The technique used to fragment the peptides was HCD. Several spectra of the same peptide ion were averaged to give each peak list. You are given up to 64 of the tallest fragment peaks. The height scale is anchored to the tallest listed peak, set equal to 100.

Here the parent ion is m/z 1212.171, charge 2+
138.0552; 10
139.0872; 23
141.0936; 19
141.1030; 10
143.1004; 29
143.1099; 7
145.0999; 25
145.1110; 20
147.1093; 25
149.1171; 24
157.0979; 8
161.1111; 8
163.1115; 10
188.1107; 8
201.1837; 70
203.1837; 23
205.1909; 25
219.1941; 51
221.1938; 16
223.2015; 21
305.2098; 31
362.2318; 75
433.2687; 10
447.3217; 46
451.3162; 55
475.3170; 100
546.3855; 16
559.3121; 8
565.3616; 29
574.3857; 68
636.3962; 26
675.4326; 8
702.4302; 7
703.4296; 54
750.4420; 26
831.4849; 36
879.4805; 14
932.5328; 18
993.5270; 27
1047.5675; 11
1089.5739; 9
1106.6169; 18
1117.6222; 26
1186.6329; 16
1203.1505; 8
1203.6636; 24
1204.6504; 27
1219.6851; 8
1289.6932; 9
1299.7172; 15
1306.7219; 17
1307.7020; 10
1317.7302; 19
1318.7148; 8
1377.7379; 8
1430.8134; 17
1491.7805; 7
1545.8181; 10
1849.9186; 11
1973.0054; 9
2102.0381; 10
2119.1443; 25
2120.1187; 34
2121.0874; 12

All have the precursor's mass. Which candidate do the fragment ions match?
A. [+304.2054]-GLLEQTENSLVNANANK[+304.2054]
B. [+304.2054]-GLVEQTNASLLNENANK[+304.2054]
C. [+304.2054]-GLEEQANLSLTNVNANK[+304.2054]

Option B.

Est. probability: 99%
Assigned peaks: intact tag at 305.2098; b1+ at 362.2318; a2+ at 447.3217; y1+ at 451.3162; b2+ at 475.3170; a3+ at 546.3855; y2+ at 565.3616; b3+ at 574.3857; y3+ at 636.3962; a4+ at 675.4326; b4+ at 703.4296; y4+ at 750.4420; b5+ at 831.4849; y5+ at 879.4805; b6+ at 932.5328; y6+ at 993.5270; y7-NH3+ at 1089.5739; y7+ at 1106.6169; b8+ at 1117.6222; b9-H2O+ at 1186.6329; parent-H2O++ at 1203.1505; parent-NH3++ at 1203.6636; b9+ at 1204.6504; y8+ at 1219.6851; y9-NH3+ at 1289.6932; b10-H2O+ at 1299.7172; y9+ at 1306.7219; b10+ at 1317.7302; b10+ iso1 at 1318.7148; y10+ at 1377.7379; b11+ at 1430.8134; y11+ at 1491.7805; y14+ at 1849.9186; b16+ at 1973.0054